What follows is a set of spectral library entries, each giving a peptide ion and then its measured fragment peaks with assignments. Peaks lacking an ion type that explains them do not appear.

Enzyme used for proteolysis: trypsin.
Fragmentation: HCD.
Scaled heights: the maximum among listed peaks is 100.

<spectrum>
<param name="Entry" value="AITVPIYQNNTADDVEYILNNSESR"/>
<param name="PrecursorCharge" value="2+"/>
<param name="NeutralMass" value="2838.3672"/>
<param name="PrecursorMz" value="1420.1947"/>
<x>157.13 175.12 183.15 185.13 211.14 262.15 268.17 286.18 367.23 478.23 502.27 592.27 706.31 819.40 932.48 1095.55 1096.55 1224.60 1323.66 1438.70 1553.71 1839.84 1936.85 1953.86 2455.14</x>
<y>25 6 12 13 9 15 100 55 29 9 14 11 60 77 39 29 35 33 26 30 32 26 11 28 37</y>
<annotation>"a2" "y1" "int. PI-CO" "b2" "int. PI" "y2" "b3-H2O" "b3" "b4-H2O" "y4" "int. PIYQ" "y5" "y6" "y7" "y8" "y9" "y9 13C" "y10" "y11" "y12" "y13" "y16" "y17-NH3" "y17" "y21"</annotation>
</spectrum>
Confidence: 99%

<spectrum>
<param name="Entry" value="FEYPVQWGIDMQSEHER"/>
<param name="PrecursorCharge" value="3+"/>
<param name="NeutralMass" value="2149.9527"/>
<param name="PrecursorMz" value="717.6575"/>
<x>159.09 169.13 175.12 197.13 201.12 228.13 229.12 249.12 277.12 325.19 441.22 570.26 571.26 657.30 694.31 749.33 749.83 758.34 785.35 856.40 856.90 916.39 937.93 1031.41 1201.53 1387.58 1515.66</x>
<y>30 39 24 26 7 7 8 95 100 51 23 8 9 30 19 18 27 8 14 23 32 34 6 50 50 51 17</y>
<annotation>"imm(W)" "int. PV-CO" "y1" "int. PV" "int. ID-CO" "int. VQ" "int. ID" "a2" "b2" "int. PVQ" "y3" "y4" "y14+++" "y5" "y11++" "y12-H2O++" "y12-NH3++" "y12++" "y6" "y14++" "y14++ 13C" "y7" "y15++" "y8" "y10" "y11" "y12"</annotation>
</spectrum>
Confidence: 99%

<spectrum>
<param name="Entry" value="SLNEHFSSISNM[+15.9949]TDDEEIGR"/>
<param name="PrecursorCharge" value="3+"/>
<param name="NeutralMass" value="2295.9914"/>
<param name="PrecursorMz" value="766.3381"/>
<x>173.13 175.12 201.12 232.14 345.22 456.26 458.71 474.27 532.22 581.27 589.24 603.31 718.33 728.34 815.37 833.36 884.39 902.40 916.41 934.41</x>
<y>33 15 11 38 48 12 9 18 9 17 13 40 60 13 43 72 36 15 13 100</y>
<annotation>"a2" "y1" "b2" "y2" "y3" "y4-H2O" "y8-H2O++" "y4" "y9-H2O++" "b5" "y10-H2O++" "y5" "y6" "b6" "b7" "y7" "b8-H2O" "b8" "y8-H2O" "y8"</annotation>
</spectrum>
Confidence: 99%

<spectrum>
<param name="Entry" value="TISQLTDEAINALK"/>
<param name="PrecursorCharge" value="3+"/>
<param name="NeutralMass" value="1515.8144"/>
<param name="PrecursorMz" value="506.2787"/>
<x>147.11 158.09 186.09 187.14 197.13 198.09 199.07 215.14 216.10 217.08 228.13 245.08 260.20 284.16 299.17 302.17 311.17 316.11 328.11 329.18 331.23 346.12 370.21 412.22 428.25 430.23 445.28 515.32 525.30 543.31 558.36 629.40 740.43 758.44 855.46 873.47 974.51 1087.60</x>
<y>16 3 7 100 3 4 9 41 38 17 9 17 15 8 33 4 4 10 3 11 16 4 13 22 10 23 41 4 6 11 38 37 8 20 4 30 11 4</y>
<annotation>"y1" "int. NA-CO" "int. NA" "a2" "b2-H2O" "int. SQ-H2O" "int. TD-H2O" "b2" "int. SQ" "int. TD" "int. IN" "int. DE" "y2" "b3-H2O" "int. AIN" "b3" "int. ISQ-H2O" "int. DEA" "int. TDE-H2O" "int. ISQ" "y3" "int. TDE" "int. AINA" "b4-H2O" "y4-NH3" "b4" "y4" "a5" "b5-H2O" "b5" "y5" "y6" "y7-H2O" "y7" "y8-H2O" "y8" "y9" "y10"</annotation>
</spectrum>
Confidence: 98%